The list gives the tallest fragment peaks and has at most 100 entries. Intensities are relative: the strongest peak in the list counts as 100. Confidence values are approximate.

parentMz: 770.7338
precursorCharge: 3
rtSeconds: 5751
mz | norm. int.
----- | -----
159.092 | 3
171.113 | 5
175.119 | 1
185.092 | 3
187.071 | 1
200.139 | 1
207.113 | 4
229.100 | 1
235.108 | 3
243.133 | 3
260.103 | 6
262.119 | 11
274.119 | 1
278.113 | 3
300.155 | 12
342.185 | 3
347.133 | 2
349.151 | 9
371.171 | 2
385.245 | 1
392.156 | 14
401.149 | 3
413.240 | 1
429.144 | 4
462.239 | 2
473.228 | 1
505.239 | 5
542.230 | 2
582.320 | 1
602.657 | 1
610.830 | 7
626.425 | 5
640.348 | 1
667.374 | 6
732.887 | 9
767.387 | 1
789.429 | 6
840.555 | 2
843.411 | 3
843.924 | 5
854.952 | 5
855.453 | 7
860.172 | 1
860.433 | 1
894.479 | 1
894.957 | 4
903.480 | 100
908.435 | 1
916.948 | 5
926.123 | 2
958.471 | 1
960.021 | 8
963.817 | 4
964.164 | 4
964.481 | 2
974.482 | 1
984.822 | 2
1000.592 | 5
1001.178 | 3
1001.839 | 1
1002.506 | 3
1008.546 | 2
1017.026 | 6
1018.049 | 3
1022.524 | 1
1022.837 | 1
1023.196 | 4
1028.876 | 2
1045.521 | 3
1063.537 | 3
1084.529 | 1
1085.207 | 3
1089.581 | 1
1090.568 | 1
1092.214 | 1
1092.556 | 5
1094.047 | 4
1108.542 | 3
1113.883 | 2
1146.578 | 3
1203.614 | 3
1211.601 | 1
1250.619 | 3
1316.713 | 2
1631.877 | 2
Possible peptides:
1. [+43.0058]-SFNLPMLMLGGGGYTIRNVAR (99%)
Formula: C101H164N30O28S2
Backbone bonds with an ion: 11 of 20
Protein's organism: Homo sapiens
Measured neutral mass: 2309.180 Da
Order not fixed by the main ion series: G11-A20
Matched peaks:
175.119 → y1
582.320 → y11^2+
610.830 → y12^2+
667.374 → y13^2+
732.887 → y14^2+
789.429 → y15^2+
854.952 → y16^2+
903.480 → y17^2+
960.021 → y18^2+
640.348 → y18^3+
1017.026 → y19^2+
1090.568 → y20^2+
278.113 → b2
392.156 → b3
505.239 → b4
1089.581 → y10-NH3
1203.614 → y12-NH3
1316.713 → y13-NH3
894.479 → y17-H2O^2+
894.957 → y17-NH3^2+
1008.546 → y19-NH3^2+
260.103 → b2-H2O
974.482 → b18-H2O^2+
171.113 → internal-LG
229.100 → internal-PM
262.119 → internal-FN
342.185 → internal-LPM
473.228 → internal-PMLM
855.453 → y16^2+ 13C

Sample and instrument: The sample was sourced from Homo sapiens. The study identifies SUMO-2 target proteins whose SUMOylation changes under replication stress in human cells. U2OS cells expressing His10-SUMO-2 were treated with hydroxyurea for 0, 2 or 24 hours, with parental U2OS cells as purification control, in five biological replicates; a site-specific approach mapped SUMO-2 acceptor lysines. The sample: strain: U2OS; treatment: hydroxyurea; time: 24 h; extract: His10-SUMO-2 conjugate purification (denaturing). Protease for the digest: trypsin. Fragmentation = HCD.